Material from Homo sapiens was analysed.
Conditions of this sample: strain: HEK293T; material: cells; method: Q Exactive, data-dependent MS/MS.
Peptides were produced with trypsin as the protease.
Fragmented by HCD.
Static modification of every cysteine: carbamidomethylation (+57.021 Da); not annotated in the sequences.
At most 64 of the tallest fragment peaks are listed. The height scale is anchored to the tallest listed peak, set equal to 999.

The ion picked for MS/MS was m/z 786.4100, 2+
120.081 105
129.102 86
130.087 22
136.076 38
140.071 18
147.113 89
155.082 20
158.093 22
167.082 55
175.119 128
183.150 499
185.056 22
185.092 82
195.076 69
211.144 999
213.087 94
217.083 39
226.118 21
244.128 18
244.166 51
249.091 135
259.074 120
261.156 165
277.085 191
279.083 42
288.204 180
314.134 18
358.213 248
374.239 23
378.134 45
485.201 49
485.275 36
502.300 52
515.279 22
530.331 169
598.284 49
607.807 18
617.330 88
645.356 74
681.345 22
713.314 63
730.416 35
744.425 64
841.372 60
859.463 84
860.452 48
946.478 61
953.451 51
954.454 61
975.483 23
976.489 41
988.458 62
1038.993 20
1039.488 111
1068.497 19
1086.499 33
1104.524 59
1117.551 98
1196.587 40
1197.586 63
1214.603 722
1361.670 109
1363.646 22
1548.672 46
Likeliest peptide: PLFPGNSEIDQINK
Est. probability: 0.99
Modified residues: none
Chemical formula: C70H110N18O23
Share of listed intensity explained: 62%
Backbone bonds with an ion: 11 of 13
Organism: Homo sapiens
Order not fixed by the main ion series: P1-L2, G5-N6
Ions assigned:
| m/z | ion |
|---|---|
| 120.081 | immonium F |
| 129.102 | y1-H2O |
| 130.087 | y1-NH3 |
| 147.113 | y1 |
| 155.082 | internal-PG |
| 183.150 | a2 |
| 211.144 | b2 |
| 217.083 | internal-SE |
| 244.128 | y2-NH3 |
| 261.156 | y2 |
| 358.213 | b3 |
| 374.239 | y3 |
| 485.201 | internal-PGNSE |
| 485.275 | y4-NH3 |
| 502.300 | y4 |
| 598.284 | internal-PGNSEI |
| 607.807 | y11 2+ |
| 617.330 | y5 |
| 681.345 | y12 2+ |
| 730.416 | y6 |
| 859.463 | y7 |
| 946.478 | y8 |
| 1117.551 | y10 |
| 1196.587 | y11-H2O |
| 1197.586 | y11-NH3 |
| 1214.603 | y11 |
| 1361.670 | y12 |